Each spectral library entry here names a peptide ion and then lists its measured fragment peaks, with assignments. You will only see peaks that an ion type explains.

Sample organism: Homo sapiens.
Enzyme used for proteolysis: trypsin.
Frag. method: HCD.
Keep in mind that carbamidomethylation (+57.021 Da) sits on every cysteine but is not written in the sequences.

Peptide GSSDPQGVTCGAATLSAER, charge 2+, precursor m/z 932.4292
1136.537; 999 = y11
226.118; 590 = int PQ
1292.630; 510 = y13
1035.490; 446 = y10
875.459; 389 = y9
283.140; 305 = int PQG
175.119; 234 = y1
747.395; 216 = y7
382.209; 207 = int PQGV
462.229; 205 = y4
676.367; 178 = y6
759.370; 165 = y15++
1235.612; 152 = y12
145.061; 151 = b2
198.124; 123 = int PQ-CO
575.312; 121 = y5
329.109; 111 = b4-H2O
728.314; 110 = b8
347.120; 108 = b4
101.071; 98 = immonium Q
214.083; 87 = b3-H2O
818.432; 85 = y8
629.253; 83 = b7
1420.676; 77 = y14
1517.717; 70 = y15
375.197; 45 = y3
572.229; 45 = b6
117.066; 44 = a2
710.306; 38 = b8-H2O
750.862; 36 = y15-NH3++
304.160; 35 = y2
341.143; 34 = int DPQ
1402.644; 32 = b15
611.241; 30 = b7-H2O
398.165; 29 = int DPQG
285.154; 25 = int QGV
612.214; 24 = b7-NH3
Conf.: near certain, 99%

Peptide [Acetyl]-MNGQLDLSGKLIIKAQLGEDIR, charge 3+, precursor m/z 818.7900
288.204; 999 = y2
991.594; 502 = y18++
901.488; 465 = y8
935.052; 326 = y17++
1142.652; 299 = y10
589.295; 296 = y5
702.371; 265 = y6
878.034; 258 = y16++ isotope
1029.569; 233 = y9
175.120; 152 = y1
300.131; 135 = int NGQ
877.535; 124 = y16++
174.059; 121 = b1
288.102; 118 = b2
830.431; 104 = y7
473.186; 104 = b4
273.155; 85 = int SGK
Conf.: near certain, 99%

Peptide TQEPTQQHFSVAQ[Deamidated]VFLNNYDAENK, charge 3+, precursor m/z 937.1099
230.114; 999 = b2
967.411; 586 = y8
1227.566; 540 = y10
359.157; 450 = b3
1080.497; 402 = y9
120.081; 374 = immonium F
461.236; 290 = y4
739.329; 239 = y6
853.368; 227 = y7
261.157; 223 = y2
576.262; 205 = y5
742.346; 200 = b13++
1354.651; 154 = b12
1326.628; 131 = y11
950.388; 129 = y8-NH3
129.102; 127 = y1-H2O
201.088; 124 = int AQ[Deamidated]
1483.689; 118 = b13
1527.708; 114 = y13 isotope
136.076; 113 = immonium Y
212.104; 110 = b2-H2O
342.131; 108 = b3-NH3
213.087; 103 = b2-NH3
147.113; 102 = y1
1526.711; 100 = y13
101.072; 98 = immonium Q
110.072; 97 = immonium H
1282.098; 96 = y22-NH3++
1455.672; 91 = y12
327.167; 86 = int PTQ
372.188; 86 = y3-H2O
677.825; 82 = b12++
258.109; 52 = int QE
1097.515; 48 = b9
Conf.: near certain, 99%

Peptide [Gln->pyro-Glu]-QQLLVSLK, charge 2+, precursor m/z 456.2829
347.230; 999 = y3
353.183; 888 = b3
446.299; 799 = y4
559.384; 408 = y5
466.268; 390 = b4
240.098; 309 = b2
672.469; 298 = y6
325.188; 171 = a3
147.113; 124 = y1
438.273; 119 = a4
260.197; 67 = y2
212.104; 50 = a2
565.334; 47 = b5
129.102; 23 = y1-H2O
227.176; 23 = int LL
428.290; 21 = y4-H2O
130.087; 21 = y1-NH3
336.737; 19 = y6++
199.181; 18 = int LL-CO
449.243; 13 = b4-NH3
Conf.: near certain, 99%